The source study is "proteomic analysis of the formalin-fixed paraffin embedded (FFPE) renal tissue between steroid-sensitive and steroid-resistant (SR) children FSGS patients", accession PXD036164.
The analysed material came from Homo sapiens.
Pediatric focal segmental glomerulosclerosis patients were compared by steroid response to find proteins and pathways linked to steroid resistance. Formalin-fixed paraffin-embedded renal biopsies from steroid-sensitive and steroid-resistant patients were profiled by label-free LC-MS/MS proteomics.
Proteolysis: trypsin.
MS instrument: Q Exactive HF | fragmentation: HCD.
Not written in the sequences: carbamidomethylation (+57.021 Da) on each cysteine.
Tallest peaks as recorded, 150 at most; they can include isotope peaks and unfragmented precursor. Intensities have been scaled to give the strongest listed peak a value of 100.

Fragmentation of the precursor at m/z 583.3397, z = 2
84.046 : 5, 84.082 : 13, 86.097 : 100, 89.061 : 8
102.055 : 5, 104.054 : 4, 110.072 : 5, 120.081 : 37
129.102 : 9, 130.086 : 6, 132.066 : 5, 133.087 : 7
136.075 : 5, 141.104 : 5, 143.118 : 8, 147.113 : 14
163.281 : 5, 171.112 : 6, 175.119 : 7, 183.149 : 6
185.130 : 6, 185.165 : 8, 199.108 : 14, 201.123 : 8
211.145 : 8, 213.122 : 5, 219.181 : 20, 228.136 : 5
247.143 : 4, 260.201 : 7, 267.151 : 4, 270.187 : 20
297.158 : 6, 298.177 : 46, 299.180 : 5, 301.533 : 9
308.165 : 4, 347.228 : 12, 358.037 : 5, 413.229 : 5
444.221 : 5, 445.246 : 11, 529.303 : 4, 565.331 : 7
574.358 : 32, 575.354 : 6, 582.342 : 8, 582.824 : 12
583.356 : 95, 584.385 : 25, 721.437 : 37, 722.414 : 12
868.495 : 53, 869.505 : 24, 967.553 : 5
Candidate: [Formyl]-VAVFFGGLSIK
Confidence: 0.90
PTMs: formylation on the N-terminus; Molecular formula: C57H88N12O14; Theoretical neutral mass: 1164.6543 Da; Mass error: +9.0 ppm; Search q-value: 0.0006; Protein match: Spliceosome RNA helicase DDX39B (DDX39B, Q13838); Location: 145-155; Protein's organism: Homo sapiens; Order taken from the database: V1-A2, G6-L8
Annotation:
84.082  immonium K-NH3
86.097  immonium L/I
120.081  immonium F
129.102  y1-H2O
130.086  y1-NH3
147.113  y1
171.112  a2
199.108  b2
201.123  int. LS
228.136  int. GGL
247.143  int. VF
260.201  y2
298.177  b3
299.180  b3 isotope
347.228  y3
445.246  b4
574.358  y6
868.495  y8
869.505  y8 isotope